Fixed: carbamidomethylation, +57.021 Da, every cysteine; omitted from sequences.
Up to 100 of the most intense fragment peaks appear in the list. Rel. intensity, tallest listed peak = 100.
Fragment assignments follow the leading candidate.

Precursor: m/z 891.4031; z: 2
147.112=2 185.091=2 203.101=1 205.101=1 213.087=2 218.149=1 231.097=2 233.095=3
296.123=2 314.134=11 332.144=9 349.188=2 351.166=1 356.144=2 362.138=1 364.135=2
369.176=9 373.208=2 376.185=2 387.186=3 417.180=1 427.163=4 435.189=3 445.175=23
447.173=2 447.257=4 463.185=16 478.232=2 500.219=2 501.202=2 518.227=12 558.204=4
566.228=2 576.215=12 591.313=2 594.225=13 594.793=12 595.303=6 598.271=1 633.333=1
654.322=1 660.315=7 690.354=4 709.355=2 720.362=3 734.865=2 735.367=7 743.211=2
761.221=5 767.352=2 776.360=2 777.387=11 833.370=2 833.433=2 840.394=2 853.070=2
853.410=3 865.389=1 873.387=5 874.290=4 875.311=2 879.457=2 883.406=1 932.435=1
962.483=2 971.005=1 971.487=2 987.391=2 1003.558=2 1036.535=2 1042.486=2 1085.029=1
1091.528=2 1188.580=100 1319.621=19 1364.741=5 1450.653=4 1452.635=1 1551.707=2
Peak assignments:
m/z 147.112: y1
m/z 218.149: y2
m/z 349.188: y3
m/z 478.232: y4
m/z 591.313: y5
m/z 720.362: y6
m/z 833.433: y7
m/z 962.483: y8
m/z 1091.528: y9
m/z 1188.580: y10
m/z 594.793: y10^2
m/z 1319.621: y11
m/z 660.315: y11^2
m/z 1450.653: y12
m/z 1551.707: y13
m/z 776.360: y13^2
m/z 231.097: b2
m/z 332.144: b3
m/z 463.185: b4
m/z 594.225: b5
m/z 767.352: y13-H2O^2
m/z 213.087: b2-H2O
m/z 314.134: b3-H2O
m/z 445.175: b4-H2O
m/z 576.215: b5-H2O
m/z 203.101: a2
m/z 435.189: a4
m/z 566.228: a5
m/z 205.101: TM-CO internal
m/z 233.095: TM internal
m/z 356.144: PEE internal
m/z 364.135: TMM internal
m/z 598.271: PEEIE internal
Likeliest peptide: ETTMMPEEIELEMAK, probability 99%
Mass error: -0.9 ppm
Matched intensity: 67%
Bond coverage: 13 of 14
Protein: bMERB domain-containing protein 1 (BMERB1, Q96MC5)
Location: 45-59
Organism: Homo sapiens
Measured neutral mass: 1780.792 Da
Order not shown by the fragments: E1-T2

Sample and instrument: Species sampled: Homo sapiens. The method of fragmentation was HCD.